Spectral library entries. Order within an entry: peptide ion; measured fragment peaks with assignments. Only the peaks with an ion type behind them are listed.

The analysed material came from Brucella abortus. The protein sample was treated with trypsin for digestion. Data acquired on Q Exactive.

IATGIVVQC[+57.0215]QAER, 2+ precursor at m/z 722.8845
157.134 -- 953 "a2"
175.119 -- 3542 "y1"
185.129 -- 1210 "b2"
272.163 -- 1395 "TGI internal"
325.188 -- 887 "b4-H2O"
343.199 -- 2390 "b4"
663.283 -- 1290 "y5"
714.362 -- 1132 "precursor-NH3(2+)"
791.339 -- 4465 "y6"
890.415 -- 9756 "y7"
989.490 -- 10000 "y8"
1102.554 -- 876 "y9"
1159.581 -- 1512 "y10"
1260.638 -- 1376 "y11"
1331.683 -- 917 "y12"
Chance of being right: 99%

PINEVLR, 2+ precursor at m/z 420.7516
158.093 -- 387 "y1-NH3"
175.119 -- 2167 "y1"
183.150 -- 6772 "a2"
228.135 -- 147 "IN internal"
244.093 -- 643 "NE internal"
271.177 -- 498 "y2-NH3"
288.203 -- 392 "y2"
297.192 -- 385 "a3"
325.187 -- 283 "b3"
343.162 -- 734 "NEV internal"
357.178 -- 261 "INE internal"
370.244 -- 252 "y3-NH3"
387.273 -- 998 "y3"
454.228 -- 107 "b4"
456.247 -- 274 "INEV internal"
516.314 -- 1270 "y4"
613.328 -- 883 "y5-NH3"
630.359 -- 10000 "y5"
726.416 -- 135 "y6-NH3"
743.443 -- 5303 "y6"
Chance of being right: 99%